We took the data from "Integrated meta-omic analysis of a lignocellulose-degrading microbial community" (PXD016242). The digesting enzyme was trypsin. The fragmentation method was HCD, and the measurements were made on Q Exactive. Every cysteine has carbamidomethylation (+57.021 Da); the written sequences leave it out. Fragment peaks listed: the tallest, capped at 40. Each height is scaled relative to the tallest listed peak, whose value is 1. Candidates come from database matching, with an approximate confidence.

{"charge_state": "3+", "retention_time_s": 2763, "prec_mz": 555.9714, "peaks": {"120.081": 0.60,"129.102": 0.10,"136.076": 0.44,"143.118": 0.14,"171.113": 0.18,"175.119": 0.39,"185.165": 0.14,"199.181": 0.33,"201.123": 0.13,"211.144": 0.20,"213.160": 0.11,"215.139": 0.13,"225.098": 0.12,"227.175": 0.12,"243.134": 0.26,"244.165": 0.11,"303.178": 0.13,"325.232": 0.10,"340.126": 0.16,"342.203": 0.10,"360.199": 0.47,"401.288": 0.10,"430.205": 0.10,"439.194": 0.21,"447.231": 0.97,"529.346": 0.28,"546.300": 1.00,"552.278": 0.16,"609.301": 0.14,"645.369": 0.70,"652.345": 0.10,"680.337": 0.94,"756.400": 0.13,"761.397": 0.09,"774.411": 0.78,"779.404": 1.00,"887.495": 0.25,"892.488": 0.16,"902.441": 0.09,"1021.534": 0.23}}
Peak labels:
y1 +R	175.12
y2 +Q	303.18
y3 +G	360.20
y4 +S	447.23
y5 +V	546.30
y6 +V	645.37
y7 +E	774.41
y8 +I	887.50
b2 +SH	225.10
b3 +D	340.13
b4 +V	439.19
b5 +L	552.28
b6 +G	609.30
b7 +A	680.34
b8 +V	779.40
b9 +I	892.49
b10 +E	1021.53
y4-NH3	430.21
y7-H2O	756.40
b8-H2O	761.40
a7	652.35
internal-LG-CO	143.12
internal-LG	171.11
internal-VL-CO	185.17
internal-VL	213.16
internal-IE-CO	215.14
internal-IE	243.13
internal-VIE	342.20
Putative peptide: SHDVLGAVIEVVSGQR
ID confidence: confident, 99%
Calculated monoisotopic mass: 1664.8846 Da | Error: +4.7 ppm | Intensity explained: 78% | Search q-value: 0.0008 | Source protein: Beta-lactamase (Cst_c17230, L7VT47) | Precursor neutral mass: 1664.892 Da | Termini: one end was not made by the enzyme | Order taken from the database: S1-H2